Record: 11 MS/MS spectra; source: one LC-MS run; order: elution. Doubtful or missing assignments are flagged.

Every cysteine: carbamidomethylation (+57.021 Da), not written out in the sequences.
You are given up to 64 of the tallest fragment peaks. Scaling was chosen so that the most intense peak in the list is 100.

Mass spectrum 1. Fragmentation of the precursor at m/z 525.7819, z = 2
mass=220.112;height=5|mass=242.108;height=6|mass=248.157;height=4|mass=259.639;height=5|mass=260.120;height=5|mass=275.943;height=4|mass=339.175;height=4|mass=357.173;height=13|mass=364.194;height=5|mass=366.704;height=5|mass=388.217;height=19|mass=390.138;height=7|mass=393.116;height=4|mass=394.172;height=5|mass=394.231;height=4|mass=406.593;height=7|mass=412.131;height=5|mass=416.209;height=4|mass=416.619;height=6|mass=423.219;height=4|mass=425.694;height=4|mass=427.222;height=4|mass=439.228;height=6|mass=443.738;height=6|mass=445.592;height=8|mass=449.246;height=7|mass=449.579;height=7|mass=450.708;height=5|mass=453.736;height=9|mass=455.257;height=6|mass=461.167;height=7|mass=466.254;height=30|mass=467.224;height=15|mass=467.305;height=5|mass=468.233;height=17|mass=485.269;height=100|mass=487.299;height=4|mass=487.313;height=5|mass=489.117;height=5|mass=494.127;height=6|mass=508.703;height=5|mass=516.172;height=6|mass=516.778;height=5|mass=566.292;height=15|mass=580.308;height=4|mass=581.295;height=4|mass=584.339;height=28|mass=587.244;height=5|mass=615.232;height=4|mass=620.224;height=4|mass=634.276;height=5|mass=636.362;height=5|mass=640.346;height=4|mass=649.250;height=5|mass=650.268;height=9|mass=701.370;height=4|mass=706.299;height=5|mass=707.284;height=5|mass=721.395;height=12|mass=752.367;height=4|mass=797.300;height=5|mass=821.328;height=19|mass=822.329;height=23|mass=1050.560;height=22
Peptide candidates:
1. TEVHVPPGSK (prob. 90%)
Calculated monoisotopic mass: 1049.5506 Da
Interpreted peaks: y(4) = 388.217; a(4) = 439.228; y(9)-18^2 = 466.254; b(4) = 467.224; y(5) = 485.269; precursor-18^2 = 516.778; b(5) = 566.292; y(6) = 584.339; y(7) = 721.395; precursor = 1050.560

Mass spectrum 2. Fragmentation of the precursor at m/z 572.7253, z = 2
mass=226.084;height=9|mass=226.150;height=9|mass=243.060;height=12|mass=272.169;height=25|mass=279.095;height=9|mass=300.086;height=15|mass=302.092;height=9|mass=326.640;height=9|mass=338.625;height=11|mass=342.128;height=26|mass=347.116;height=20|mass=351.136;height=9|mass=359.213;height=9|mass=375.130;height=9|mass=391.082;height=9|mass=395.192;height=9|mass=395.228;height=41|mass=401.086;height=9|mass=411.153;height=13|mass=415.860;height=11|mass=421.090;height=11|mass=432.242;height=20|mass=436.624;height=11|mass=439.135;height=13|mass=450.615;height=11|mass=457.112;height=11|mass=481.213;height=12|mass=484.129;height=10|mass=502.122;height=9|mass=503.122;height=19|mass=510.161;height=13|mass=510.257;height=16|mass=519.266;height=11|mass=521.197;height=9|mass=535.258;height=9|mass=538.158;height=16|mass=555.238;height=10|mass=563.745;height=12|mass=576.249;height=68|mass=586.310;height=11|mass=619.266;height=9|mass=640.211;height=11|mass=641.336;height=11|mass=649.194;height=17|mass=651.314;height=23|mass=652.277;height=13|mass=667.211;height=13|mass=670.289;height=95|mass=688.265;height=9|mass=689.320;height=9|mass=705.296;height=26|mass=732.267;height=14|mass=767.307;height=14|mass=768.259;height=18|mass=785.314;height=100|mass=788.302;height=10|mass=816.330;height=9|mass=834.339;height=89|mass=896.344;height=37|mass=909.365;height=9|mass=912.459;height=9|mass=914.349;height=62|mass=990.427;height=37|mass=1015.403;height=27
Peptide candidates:
1. ETEDCDFTK (prob. 99%)
Calculated monoisotopic mass: 1143.4390 Da
Interpreted peaks: y(5)-18^2 = 326.640; b(3)-18 = 342.128; y(3) = 395.228; y(4) = 510.257; internal DCDF = 538.158; y(5)-18 = 652.277; y(5) = 670.289; y(6)-18 = 767.307; y(6) = 785.314; y(7)-18 = 896.344; y(7) = 914.349; y(8) = 1015.403

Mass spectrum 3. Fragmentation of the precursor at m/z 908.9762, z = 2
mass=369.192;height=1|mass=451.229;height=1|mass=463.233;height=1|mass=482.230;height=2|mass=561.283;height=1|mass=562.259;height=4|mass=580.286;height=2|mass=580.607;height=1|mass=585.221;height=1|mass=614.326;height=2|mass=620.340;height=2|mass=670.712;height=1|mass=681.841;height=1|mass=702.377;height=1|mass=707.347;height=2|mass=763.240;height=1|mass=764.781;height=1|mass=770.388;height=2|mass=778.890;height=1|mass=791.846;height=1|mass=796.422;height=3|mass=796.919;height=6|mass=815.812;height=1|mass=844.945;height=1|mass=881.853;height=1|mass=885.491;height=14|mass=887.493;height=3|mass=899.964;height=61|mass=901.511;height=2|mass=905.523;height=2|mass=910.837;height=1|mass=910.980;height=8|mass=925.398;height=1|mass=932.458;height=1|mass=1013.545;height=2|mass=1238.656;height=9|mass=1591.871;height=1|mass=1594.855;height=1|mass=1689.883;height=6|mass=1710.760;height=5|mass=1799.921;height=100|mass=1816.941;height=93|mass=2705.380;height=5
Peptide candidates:
1. QPPQQPQQPPYQKPR (prob. 90%)
Calculated monoisotopic mass: 1815.9380 Da
Interpreted peaks: b(4) = 451.229; b(5)-18 = 561.283; b(5)-17 = 562.259; internal PPYQK = 614.326; internal PQQPQQ = 707.347; y(13)^2 = 796.422; y(14)^2 = 844.945; y(7) = 885.491; precursor-18^2 = 899.964; b(8) = 932.458; y(8) = 1013.545; y(10) = 1238.656; precursor = 1816.941

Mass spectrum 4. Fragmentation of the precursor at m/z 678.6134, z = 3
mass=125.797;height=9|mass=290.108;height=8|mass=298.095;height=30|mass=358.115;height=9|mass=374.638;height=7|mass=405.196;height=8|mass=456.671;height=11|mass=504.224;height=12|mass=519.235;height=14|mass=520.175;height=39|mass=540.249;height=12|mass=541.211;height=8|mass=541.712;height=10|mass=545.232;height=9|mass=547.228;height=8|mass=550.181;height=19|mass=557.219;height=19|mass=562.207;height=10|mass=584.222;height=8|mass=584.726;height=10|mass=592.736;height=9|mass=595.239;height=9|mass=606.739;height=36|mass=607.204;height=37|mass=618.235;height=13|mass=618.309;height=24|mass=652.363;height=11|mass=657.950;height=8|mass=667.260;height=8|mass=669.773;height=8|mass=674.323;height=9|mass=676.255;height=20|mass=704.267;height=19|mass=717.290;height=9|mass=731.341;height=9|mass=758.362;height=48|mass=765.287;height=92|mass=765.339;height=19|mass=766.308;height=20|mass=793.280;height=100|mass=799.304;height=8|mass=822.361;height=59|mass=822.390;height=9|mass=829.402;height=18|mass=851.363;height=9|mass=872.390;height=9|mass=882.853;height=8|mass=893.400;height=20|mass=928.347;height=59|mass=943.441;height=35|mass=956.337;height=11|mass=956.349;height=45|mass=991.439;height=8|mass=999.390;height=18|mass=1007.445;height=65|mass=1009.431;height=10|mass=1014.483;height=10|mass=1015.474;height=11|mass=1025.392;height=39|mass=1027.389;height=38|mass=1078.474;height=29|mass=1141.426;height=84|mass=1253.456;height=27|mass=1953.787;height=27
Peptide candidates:
1. DHCHGWYANAGM[+15.9949]VNEEK (prob. 99%)
Calculated monoisotopic mass: 2032.8156 Da
Interpreted peaks: internal HC = 298.095; y(3) = 405.196; y(9)^2 = 504.224; y(4) = 519.235; b(4) = 550.181; b(9)-18^2 = 562.207; b(10)^2 = 606.739; b(5) = 607.204; y(5) = 618.309; y(7)-64 = 758.362; a(6) = 765.287; y(6) = 765.339; b(6) = 793.280; y(7) = 822.361; y(8)-64 = 829.402; y(15)-17^2 = 882.853; y(8) = 893.400; a(7) = 928.347; y(9)-64 = 943.441; b(7) = 956.349; a(8) = 999.390; y(9) = 1007.445; y(10)-64 = 1014.483; b(8) = 1027.389; y(10) = 1078.474; b(9) = 1141.426

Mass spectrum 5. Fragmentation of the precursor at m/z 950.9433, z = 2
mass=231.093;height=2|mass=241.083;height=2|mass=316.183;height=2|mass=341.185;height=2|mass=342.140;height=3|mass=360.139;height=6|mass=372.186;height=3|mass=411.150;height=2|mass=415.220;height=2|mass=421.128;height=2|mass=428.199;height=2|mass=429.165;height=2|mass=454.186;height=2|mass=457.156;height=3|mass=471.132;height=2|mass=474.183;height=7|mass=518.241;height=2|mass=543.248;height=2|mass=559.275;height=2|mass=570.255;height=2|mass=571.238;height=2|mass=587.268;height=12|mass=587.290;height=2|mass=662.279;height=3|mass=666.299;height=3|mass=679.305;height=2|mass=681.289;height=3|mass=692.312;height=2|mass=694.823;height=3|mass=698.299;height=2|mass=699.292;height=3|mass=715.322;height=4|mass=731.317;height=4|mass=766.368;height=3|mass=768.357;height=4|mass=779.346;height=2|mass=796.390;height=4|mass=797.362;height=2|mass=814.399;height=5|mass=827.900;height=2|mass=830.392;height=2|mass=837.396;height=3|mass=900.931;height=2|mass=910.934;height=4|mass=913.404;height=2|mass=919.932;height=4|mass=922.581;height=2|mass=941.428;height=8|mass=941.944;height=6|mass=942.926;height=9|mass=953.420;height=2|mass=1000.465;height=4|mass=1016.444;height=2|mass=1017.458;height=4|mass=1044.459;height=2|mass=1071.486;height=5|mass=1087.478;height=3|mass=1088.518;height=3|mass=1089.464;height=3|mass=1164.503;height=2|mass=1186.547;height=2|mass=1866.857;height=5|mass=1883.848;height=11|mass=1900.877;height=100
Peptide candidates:
1. TEENLQVASFTYSHM[+15.9949]K (prob. 90%)
Calculated monoisotopic mass: 1899.8673 Da
Interpreted peaks: b(3) = 360.139; b(4)-17 = 457.156; b(4) = 474.183; y(4) = 518.241; b(5) = 587.268; b(6)-17 = 698.299; b(6) = 715.322; b(7)-18 = 796.390; b(7)-17 = 797.362; b(7) = 814.399; precursor-18^2 = 941.944; y(8) = 1016.444; y(9) = 1087.478; y(10) = 1186.547; precursor = 1900.877

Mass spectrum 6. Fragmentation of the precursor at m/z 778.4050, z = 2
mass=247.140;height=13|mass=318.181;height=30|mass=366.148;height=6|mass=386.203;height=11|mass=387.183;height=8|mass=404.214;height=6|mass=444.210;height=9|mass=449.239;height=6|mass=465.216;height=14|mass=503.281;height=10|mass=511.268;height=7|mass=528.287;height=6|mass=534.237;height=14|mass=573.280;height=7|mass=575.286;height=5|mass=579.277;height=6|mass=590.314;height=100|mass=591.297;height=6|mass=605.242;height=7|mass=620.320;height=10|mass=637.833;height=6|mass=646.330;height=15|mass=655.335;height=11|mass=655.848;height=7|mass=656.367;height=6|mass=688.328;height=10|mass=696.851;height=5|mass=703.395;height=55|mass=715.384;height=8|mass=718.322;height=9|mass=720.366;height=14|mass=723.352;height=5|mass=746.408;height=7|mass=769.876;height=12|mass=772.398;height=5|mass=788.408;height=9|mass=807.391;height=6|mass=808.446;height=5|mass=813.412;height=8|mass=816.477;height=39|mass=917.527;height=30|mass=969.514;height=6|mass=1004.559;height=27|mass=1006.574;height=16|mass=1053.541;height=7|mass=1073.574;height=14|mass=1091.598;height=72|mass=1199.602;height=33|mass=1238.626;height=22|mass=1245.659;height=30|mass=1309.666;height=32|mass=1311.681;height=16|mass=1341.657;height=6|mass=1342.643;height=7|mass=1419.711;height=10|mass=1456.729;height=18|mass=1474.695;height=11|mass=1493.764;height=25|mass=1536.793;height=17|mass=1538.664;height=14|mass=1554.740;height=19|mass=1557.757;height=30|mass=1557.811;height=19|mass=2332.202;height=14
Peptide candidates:
1. VFAM[+15.9949]SSTLISVQEK (prob. 99%)
Calculated monoisotopic mass: 1554.7963 Da
Interpreted peaks: b(2) = 247.140; b(3) = 318.181; internal FAM[+15.9949] = 366.148; y(3)-18 = 386.203; y(3)-17 = 387.183; y(3) = 404.214; internal SVQE = 444.210; b(4) = 465.216; y(4) = 503.281; b(5)-18 = 534.237; y(5)-17 = 573.280; y(5) = 590.314; y(12)-18^2 = 646.330; y(12)^2 = 655.335; y(6) = 703.395; y(13)-17^2 = 720.366; precursor-64^2 = 746.408; y(7) = 816.477; y(8) = 917.527; y(9) = 1004.559; y(10)-18 = 1073.574; y(10) = 1091.598; y(11) = 1238.626; y(12)-64 = 1245.659; y(12) = 1309.666; y(13) = 1456.729

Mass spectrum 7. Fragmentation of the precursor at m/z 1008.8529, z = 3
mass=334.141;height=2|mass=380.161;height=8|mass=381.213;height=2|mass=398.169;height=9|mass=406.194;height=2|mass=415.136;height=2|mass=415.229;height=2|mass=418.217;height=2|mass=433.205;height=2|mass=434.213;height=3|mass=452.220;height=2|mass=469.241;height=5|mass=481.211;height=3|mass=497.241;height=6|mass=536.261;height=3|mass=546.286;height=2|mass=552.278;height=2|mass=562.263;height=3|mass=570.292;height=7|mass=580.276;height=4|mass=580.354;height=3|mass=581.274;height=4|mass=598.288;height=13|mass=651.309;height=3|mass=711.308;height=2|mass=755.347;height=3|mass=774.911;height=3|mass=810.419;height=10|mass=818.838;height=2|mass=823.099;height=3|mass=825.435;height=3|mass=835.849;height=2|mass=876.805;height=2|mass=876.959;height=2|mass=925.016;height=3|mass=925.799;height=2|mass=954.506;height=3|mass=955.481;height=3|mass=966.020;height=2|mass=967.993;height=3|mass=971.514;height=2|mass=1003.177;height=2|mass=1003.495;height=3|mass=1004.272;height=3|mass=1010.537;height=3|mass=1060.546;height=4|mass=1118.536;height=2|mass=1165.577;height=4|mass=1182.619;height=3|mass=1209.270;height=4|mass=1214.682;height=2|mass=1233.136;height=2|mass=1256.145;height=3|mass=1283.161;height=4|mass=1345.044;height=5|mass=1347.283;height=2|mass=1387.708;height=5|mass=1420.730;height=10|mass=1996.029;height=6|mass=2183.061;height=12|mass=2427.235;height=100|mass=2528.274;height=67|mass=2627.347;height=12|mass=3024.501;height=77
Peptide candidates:
1. YSFVTPFTSM[+15.9949]VVTKPQGEDSQVAHKPK (prob. 90%)
Calculated monoisotopic mass: 3023.5063 Da
Interpreted peaks: internal SM[+15.9949]V = 334.141; b(3)-18 = 380.161; b(3) = 398.169; internal PFTS = 433.205; a(4) = 469.241; b(4) = 497.241; a(5) = 570.292; b(5)-18 = 580.276; y(5) = 580.354; b(5) = 598.288; y(14)^2 = 774.911; y(15)^2 = 825.435; precursor-17^3 = 1003.177; y(21)^2 = 1165.577; y(23)-17^2 = 1256.145; y(25)^2 = 1387.708; y(13) = 1420.730; y(22) = 2427.235; y(23) = 2528.274; y(24) = 2627.347; precursor = 3024.501

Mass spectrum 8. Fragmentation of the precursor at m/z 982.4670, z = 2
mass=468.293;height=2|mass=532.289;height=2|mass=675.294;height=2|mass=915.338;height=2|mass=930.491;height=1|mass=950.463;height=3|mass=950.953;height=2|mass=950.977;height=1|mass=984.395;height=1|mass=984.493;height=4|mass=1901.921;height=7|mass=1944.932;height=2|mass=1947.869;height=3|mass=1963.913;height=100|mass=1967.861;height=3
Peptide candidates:
1. LQECCSHGFSLIPM[+15.9949]LR (prob. 60%)
2. anything else (prob. 40%)
Interpreted peaks: y(4)-64 = 468.293; y(4) = 532.289; b(7) = 915.338; precursor-64^2 = 950.463; precursor = 1963.913

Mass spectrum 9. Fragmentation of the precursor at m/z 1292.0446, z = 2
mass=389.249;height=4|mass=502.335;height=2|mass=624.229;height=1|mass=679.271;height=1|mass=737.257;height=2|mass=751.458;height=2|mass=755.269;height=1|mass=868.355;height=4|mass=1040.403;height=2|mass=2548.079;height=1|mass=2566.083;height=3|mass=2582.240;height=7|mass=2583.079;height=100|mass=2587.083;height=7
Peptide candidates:
1. EFMDTMLGDCSGNEDMTFLTLR (prob. 90%)
Calculated monoisotopic mass: 2582.0797 Da
Interpreted peaks: y(3) = 389.249; y(4) = 502.335; b(5) = 624.229; b(6)-18 = 737.257; b(6) = 755.269; b(7) = 868.355; b(9) = 1040.403; precursor = 2583.079

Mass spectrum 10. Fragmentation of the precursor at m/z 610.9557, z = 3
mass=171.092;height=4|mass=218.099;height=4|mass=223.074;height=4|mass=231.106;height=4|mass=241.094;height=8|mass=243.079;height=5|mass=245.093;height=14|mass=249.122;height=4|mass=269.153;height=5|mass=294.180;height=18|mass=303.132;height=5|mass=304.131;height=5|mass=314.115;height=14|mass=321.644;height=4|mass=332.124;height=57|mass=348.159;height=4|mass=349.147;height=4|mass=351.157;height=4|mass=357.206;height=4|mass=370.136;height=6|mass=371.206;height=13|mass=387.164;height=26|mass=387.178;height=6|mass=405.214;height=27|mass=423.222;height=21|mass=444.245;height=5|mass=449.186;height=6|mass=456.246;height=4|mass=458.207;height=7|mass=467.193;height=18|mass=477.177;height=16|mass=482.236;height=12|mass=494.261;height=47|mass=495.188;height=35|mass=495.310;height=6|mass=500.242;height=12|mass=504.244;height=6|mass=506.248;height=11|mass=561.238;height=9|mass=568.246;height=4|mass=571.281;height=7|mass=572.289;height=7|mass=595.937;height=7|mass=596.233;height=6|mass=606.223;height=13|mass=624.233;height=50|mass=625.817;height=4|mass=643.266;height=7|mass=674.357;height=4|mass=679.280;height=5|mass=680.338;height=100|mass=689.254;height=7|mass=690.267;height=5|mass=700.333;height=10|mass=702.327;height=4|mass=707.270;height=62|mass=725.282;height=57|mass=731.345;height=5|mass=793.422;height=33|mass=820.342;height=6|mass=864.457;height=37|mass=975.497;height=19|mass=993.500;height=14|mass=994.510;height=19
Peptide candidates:
1. AFQYAVIDSNM[+15.9949]AVETR (prob. 40%)
2. anything else (prob. 60%)
Interpreted peaks: y(3) = 405.214; y(11)^2 = 625.817; b(6) = 680.338; b(7) = 793.422

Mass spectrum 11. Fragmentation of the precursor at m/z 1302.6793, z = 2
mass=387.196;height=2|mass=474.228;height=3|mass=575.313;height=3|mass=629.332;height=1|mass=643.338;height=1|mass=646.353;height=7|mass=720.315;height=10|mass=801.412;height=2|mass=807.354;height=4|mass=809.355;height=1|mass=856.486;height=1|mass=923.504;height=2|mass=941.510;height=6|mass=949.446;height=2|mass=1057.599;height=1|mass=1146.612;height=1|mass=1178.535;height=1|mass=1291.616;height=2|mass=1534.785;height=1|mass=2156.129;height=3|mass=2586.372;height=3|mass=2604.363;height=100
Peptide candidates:
1. TNVFLAPISISAVLTQLSM[+15.9949]GASPDR (prob. 90%)
Calculated monoisotopic mass: 2603.3629 Da
Interpreted peaks: y(3) = 387.196; y(4) = 474.228; b(5) = 575.313; b(6)-17 = 629.332; b(6) = 646.353; b(8) = 856.486; y(9) = 949.446; y(11) = 1178.535; y(12) = 1291.616; precursor = 2604.363

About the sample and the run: The peptides result from digestion with trypsin. Instrument of acquisition: timsTOF Pro.